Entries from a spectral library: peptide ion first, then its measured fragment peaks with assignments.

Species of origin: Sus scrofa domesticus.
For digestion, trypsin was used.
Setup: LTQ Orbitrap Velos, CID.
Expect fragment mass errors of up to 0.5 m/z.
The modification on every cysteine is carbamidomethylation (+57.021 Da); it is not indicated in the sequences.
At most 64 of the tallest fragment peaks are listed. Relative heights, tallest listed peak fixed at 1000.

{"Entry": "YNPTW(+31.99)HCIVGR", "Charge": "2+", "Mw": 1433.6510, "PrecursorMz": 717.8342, "peakList": {"232.3": [33, "y2"],"233.1": 23,"261.2": [22, "b2-17"],"278.1": [52, "b2"],"331.3": [43, "y3"],"332.5": 14,"371.7": 15,"399.4": 14,"417.3": 28,"444.5": [34, "y4"],"476.3": [13, "b4"],"480.5": 16,"522.1": 17,"526.7": 12,"531.0": [24, "y8^2"],"534.9": 14,"536.0": 109,"536.9": 17,"557.7": 12,"561.9": 21,"565.7": 12,"570.5": [113, "y9-18^2"],"571.6": 43,"579.6": [1000, "y9^2"],"580.5": 195,"588.6": 10,"604.5": [96, "y5"],"605.4": [49, "y5 13C"],"606.4": 16,"628.2": 41,"633.0": 32,"636.7": 64,"637.6": 23,"641.8": 45,"642.6": 73,"643.4": 16,"676.9": 15,"679.1": 23,"691.5": 15,"741.6": [107, "y6"],"742.6": 81,"743.6": 21,"942.5": [33, "y7-17"],"943.6": [22, "y7-17 13C"],"959.6": [31, "y7"],"960.6": 31,"1060.7": [27, "y8"],"1061.7": [22, "y8 13C"],"1071.6": 13,"1157.7": [96, "y9"],"1158.7": 114,"1159.7": 59,"1160.8": 22,"1203.7": [13, "b9"],"1204.8": 16,"1282.7": 10}}
Chance of being right: 90%